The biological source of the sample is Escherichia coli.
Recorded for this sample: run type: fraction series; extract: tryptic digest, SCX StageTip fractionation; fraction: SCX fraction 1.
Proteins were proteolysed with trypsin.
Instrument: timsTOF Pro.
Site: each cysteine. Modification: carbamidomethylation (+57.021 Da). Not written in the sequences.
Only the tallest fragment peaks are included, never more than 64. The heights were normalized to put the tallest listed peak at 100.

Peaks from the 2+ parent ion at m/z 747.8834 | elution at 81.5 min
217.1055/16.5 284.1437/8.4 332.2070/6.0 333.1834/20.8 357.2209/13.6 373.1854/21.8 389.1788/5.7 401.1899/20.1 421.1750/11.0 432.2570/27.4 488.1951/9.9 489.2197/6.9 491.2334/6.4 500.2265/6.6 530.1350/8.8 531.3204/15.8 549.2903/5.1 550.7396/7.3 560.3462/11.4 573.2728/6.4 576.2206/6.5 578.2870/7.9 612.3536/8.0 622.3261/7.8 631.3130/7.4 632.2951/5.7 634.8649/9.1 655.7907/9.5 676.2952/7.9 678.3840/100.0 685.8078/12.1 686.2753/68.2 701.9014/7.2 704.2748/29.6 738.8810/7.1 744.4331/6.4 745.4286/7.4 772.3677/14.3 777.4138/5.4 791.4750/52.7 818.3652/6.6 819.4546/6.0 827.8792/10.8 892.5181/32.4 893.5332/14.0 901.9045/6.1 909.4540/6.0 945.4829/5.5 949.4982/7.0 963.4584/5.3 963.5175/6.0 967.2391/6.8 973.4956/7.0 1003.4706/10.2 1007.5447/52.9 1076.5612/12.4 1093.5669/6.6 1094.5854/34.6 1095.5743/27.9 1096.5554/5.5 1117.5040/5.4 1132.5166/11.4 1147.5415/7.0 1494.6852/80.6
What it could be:
* (-17.03)-QAAFSDTIFVVGTR, 0.99
Modifications: cyclisation to pyroglutamate on the N-terminus; Calculated mass: 1493.7514 Da; Error: +0.5 ppm; Matched intensity: 50%; Bond coverage: 8 of 13; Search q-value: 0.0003; Precursor neutral mass: 1493.752 Da; Order not shown by the fragments: Q1-F4, G12-R14
Fragment assignments: 678.3840 y6; 686.2753 b7-H2O; 1007.5447 y9; 791.4750 y7; 1094.5854 y10; 892.5181 y8; 704.2748 b7; 432.2570 y4; 373.1854 a4; 333.1834 y3; 401.1899 b4; 531.3204 y5; 1076.5612 y10-H2O; 738.8810 precursor-H2O++